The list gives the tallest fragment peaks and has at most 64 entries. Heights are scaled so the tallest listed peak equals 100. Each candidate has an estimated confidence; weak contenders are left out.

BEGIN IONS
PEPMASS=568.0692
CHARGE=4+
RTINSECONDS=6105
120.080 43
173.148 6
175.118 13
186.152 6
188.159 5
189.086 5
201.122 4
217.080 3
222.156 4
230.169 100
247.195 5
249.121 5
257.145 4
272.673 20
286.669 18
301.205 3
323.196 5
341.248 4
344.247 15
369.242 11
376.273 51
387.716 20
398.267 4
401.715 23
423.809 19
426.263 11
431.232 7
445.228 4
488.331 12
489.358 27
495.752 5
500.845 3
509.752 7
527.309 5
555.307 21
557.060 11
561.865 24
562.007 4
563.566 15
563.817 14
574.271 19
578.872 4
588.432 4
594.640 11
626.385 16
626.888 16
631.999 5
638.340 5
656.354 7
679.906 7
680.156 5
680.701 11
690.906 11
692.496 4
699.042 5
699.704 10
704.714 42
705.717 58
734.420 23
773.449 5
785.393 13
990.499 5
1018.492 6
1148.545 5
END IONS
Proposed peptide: [TMT6plex]-RGETESEEFEK[TMT6plex]LK[TMT6plex]
Conf.: 99%
Not ruled out: nothing close
Precursor mass error: -4.1 ppm; Explained intensity: 60%; Backbone bonds with an ion: 9 of 12; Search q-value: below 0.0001; Source protein: Non-muscle caldesmon (Cald1, Q62736); Residues: 282-294; Precursor neutral mass: 2268.248 Da
Fragment matches:
ion	m/z
imm(F)	120.080
ES-CO internal	189.086
ES internal	217.080
tag ion	230.169
b3^2	286.669
y1	376.273
b5^2	401.715
y3^2	423.809
b2-NH3	426.263
b6^2	445.228
y4^2	488.331
y2	489.358
b7^2	509.752
b3-NH3	555.307
y5^2	561.865
precursor-H2O^4	563.566
precursor-NH3^4	563.817
b8^2	574.271
y6^2	626.385
y6^2+i	626.888
b12^3	631.999
b4-NH3	656.354
y7^2	690.906
y8^2	734.420
b5-NH3	785.393
a7	990.499
b7	1018.492

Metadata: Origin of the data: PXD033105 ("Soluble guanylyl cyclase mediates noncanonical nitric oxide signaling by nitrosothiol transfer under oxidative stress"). The study covers Mus musculus and Rattus norvegicus. Peptides were produced with trypsin as the protease. MS used: Q Exactive HF.